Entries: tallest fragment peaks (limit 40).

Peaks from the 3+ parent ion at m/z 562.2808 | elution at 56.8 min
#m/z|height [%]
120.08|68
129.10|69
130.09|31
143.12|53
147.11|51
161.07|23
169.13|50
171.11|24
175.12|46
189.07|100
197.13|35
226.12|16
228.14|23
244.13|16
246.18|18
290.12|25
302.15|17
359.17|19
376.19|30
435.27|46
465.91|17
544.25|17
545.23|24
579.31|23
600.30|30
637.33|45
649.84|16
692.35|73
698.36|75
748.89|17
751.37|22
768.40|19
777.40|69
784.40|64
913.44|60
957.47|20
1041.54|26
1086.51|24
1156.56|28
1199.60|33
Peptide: MGIGGLDKEFSDIFR, probability 0.90
Elemental formula: C75H117N19O23S
Monoisotopic mass: 1683.8290 Da
Matched intensity: 55%
Cleavages seen: 10 of 14
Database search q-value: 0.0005
Protein match: Vesicle-fusing ATPase (NSF, P46459)
Protein positions: 218-232
Residues the ladder does not order: G4-L6, S11-D12, I13-F14
Peaks accounted for:
| m/z | ion |
|---|---|
| 120.08 | imm(F) |
| 143.12 | internal GI-CO |
| 161.07 | a2 |
| 171.11 | internal GI |
| 175.12 | y1 |
| 189.07 | b2 |
| 228.14 | internal GIG |
| 302.15 | b3 |
| 435.27 | y3 |
| 637.33 | y5 |
| 692.35 | y12^2 |
| 748.89 | y13^2 |
| 768.40 | y14-H2O^2 |
| 777.40 | y14^2 |
| 784.40 | y6 |
| 913.44 | y7 |
| 1041.54 | y8 |
| 1156.56 | y9 |

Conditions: Species sampled: Homo sapiens. For digestion, trypsin was used. Instrument: Q Exactive, HCD.